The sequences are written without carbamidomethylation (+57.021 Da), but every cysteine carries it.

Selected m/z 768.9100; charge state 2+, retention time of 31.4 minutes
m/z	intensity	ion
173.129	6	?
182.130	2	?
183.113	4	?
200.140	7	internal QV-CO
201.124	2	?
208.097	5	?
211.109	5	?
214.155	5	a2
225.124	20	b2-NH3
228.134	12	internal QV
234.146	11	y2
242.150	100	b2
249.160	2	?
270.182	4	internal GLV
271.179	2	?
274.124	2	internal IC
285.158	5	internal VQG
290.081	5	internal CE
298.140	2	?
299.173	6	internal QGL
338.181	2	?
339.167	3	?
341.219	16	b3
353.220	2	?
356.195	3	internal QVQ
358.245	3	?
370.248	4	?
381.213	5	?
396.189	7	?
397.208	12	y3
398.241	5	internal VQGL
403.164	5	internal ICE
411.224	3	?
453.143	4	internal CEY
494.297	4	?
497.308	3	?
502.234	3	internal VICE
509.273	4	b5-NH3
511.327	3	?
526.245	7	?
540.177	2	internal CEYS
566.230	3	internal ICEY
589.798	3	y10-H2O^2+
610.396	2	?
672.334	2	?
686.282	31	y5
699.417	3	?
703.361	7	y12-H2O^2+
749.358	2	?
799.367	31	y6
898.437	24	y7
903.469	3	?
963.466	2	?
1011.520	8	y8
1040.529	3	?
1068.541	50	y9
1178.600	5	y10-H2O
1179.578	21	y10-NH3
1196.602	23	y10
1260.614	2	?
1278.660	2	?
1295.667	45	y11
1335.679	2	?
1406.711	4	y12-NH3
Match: IQVQGLVICEYSK
Probability: 0.99
Modifications: only the fixed ones
Chemical formula: C68H113N17O21S
Share of listed intensity explained: 83%
Backbone bonds with an ion: 9 of 12
Observed mass: 1535.805 Da
Residues the ladder does not order: I1-Q2, C9-E10, S12-K13

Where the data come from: Conditions of this sample: organism: Plasmodium falciparum; strain: NF54; extract: streptavidin pull-down of biotinylated proteins; method: nanoLC-MS/MS Orbitrap Exploris 480 DDA positive mode. The proteins underwent trypsin digestion. Fragmentation used: HCD.